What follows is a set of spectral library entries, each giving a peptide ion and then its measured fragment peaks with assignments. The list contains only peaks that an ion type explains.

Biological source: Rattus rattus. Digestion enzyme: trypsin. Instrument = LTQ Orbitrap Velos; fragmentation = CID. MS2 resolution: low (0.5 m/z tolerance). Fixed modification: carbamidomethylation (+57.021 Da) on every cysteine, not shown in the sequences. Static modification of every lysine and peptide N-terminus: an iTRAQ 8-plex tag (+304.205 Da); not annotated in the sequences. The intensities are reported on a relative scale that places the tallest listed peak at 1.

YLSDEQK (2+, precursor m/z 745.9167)
```
440.4(0.23) <a1>
451.4(0.38) <y1>
468.3(0.82) <b1>
562.3(0.27) <y2-NH3>
581.4(0.54) <b2>
650.5(0.35) <b3-H2O>
668.4(0.20) <b3>
690.4(0.27) <y3-H2O>
708.5(0.71) <y3>
709.6(0.23) <y3 M+1>
783.5(0.97) <b4>
784.5(0.26) <b4 M+1>
823.4(0.27) <y4>
910.6(0.61) <y5>
911.5(0.25) <y5 M+1>
912.6(0.59) <b5>
1023.6(1.00) <y6>
1024.7(0.32) <y6 M+1>
1040.6(0.29) <b6>
1041.6(0.24) <b6 M+1>
```
ID confidence: 0.99

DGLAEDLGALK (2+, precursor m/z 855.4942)
```
420.3(1.00) <b1>
421.2(0.15) <b1 M+1>
451.4(0.26) <y1>
564.5(0.10) <y2>
590.3(0.12) <b3>
692.6(0.09) <y4>
790.6(0.07) <b5>
805.7(0.38) <y5>
806.7(0.12) <y5 M+1>
905.6(0.47) <b6>
906.7(0.20) <b6 M+1>
920.7(0.11) <y6>
921.7(0.07) <y6 M+1>
1049.7(0.07) <y7>
1075.5(0.08) <b8>
1120.7(0.14) <y8>
1215.7(0.13) <y9-H2O>
1259.7(0.14) <b10>
1290.8(0.60) <y10>
1291.8(0.40) <y10 M+1>
```
ID confidence: 0.99

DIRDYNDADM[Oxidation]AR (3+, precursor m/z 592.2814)
```
175.1(0.02) <y1>
393.2(0.06) <y3>
420.3(0.84) <b1>
421.3(0.10) <b1 M+1>
515.3(0.11) <b2-H2O>
516.4(0.04) <b2-H2O M+1>
599.0(0.10) <b7^2>
678.5(1.00) <y11^2>
692.0(0.18) <b9^2>
```
ID confidence: 0.95